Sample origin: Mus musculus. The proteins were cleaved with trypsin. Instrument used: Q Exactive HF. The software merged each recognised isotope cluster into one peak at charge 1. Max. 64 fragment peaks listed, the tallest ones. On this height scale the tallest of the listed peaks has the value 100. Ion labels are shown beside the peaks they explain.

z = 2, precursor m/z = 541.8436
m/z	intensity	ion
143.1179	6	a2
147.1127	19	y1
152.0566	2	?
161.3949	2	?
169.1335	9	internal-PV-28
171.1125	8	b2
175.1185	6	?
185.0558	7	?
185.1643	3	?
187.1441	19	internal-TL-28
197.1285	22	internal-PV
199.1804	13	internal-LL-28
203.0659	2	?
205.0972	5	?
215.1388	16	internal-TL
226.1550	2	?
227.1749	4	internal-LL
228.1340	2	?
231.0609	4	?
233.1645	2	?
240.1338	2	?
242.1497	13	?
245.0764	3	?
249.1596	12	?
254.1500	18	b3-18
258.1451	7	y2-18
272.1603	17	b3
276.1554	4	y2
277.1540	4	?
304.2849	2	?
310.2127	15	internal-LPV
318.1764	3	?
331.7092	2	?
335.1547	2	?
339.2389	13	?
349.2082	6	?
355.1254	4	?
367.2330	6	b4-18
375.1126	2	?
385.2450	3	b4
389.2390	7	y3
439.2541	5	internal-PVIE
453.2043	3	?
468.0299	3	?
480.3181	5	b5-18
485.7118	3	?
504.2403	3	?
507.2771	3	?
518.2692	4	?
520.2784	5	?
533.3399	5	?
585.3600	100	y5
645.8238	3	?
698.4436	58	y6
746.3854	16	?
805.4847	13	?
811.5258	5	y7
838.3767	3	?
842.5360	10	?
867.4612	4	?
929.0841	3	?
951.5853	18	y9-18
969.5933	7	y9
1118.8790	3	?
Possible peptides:
#1 LGTLLPVIEK [very high, 99%]
Molecular formula: C51H91N11O14 | Monoisotopic mass: 1081.6747 Da | Error: -1.9 ppm | Matched intensity: 67% | Bond coverage: 8 of 9 | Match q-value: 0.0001 | Taxon: Mus musculus | Order taken from the database: P6-V7